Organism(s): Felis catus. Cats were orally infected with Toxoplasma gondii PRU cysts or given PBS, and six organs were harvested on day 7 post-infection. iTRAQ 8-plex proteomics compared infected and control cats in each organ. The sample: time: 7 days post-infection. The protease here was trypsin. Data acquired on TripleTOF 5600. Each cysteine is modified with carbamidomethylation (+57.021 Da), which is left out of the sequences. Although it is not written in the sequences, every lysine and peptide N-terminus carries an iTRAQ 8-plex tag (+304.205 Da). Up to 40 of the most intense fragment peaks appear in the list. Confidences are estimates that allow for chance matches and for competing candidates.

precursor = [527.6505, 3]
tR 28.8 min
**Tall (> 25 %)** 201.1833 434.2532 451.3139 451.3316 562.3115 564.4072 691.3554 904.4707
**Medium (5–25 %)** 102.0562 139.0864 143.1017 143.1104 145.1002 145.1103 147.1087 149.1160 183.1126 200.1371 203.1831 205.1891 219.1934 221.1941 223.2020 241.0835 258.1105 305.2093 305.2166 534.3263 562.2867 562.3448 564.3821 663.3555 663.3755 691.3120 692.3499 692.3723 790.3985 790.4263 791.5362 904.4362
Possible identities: {"EQEVNILK": "99%"}
Calculated mass: 1579.9395 Da
Precursor mass error: -6.2 ppm
Explained intensity: 57%
Bonds covered: 7 of 7
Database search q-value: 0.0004
From protein: Myosin-9 (MYH9, A0ABI7YXZ1)
Residues: 1187-1194
Protein's organism: Felis catus
Residues whose order the peaks leave open: none
Peak labels:
mz,ion
451.3139,y1
564.4072,y2
791.5362,y4
434.2532,b1
562.3115,b2
691.3554,b3
790.4263,b4
904.4707,b5
534.3263,a2
663.3555,a3
258.1105,QE internal
102.0562,imm. E